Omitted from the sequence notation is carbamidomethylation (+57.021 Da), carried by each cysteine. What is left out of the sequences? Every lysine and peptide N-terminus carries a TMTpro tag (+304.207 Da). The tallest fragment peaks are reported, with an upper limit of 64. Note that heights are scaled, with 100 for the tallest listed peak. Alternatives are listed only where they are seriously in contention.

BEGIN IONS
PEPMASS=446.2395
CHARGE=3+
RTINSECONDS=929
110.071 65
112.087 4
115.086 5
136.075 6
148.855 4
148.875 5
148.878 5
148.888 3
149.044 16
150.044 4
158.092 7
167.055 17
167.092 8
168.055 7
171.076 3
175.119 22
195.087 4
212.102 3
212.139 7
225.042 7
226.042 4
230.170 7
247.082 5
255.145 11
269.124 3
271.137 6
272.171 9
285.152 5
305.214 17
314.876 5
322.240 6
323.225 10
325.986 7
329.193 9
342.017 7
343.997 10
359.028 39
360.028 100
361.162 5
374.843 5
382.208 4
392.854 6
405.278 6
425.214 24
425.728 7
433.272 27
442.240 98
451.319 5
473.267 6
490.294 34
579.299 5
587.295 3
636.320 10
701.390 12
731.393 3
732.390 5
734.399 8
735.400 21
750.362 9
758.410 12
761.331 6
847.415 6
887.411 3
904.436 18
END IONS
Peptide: QGPNGHP[Oxidation]GPR [0.90]
Modifications: oxidation on P7
Precursor error: -0.1 ppm
Intensity explained: 54%
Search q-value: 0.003
Organism: Mus musculus
Neutral mass: 1335.697 Da
Assignments:
175.12  y1
272.17  y2
329.19  y3
442.24  y4
579.30  y5
636.32  y6
750.36  y7
847.42  y8
904.44  y9
433.27  b1
490.29  b2
701.39  b4
758.41  b5
158.09  y1-NH3
255.15  y2-NH3
425.21  y4-NH3
887.41  y9-NH3
473.27  b2-NH3
405.28  a1
167.09  int(GH-CO)
171.08  int(P[Oxidation]G)
195.09  int(GH)
212.10  int(PN)
269.12  int(GPN)
110.07  imm H
112.09  imm R-NH3
305.21  cleaved tag

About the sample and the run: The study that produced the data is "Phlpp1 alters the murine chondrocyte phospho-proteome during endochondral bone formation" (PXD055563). Source species: Mus musculus. The study asks whether the phosphatases Phlpp1 and Phlpp2 regulate endochondral ossification and how their loss changes chondrocyte signaling. Chondrocytes from wild type, Phlpp1-/-, Phlpp2-/- and Phlpp1/2 double knockout mice were profiled by TMTpro-multiplexed total and phospho-proteomics, alongside transcriptomics. Conditions of this sample: material: chondrocytes; extract: total protein (unenriched); fraction: 05. The digesting enzyme was trypsin. Instrument for these spectra: Orbitrap Fusion Lumos.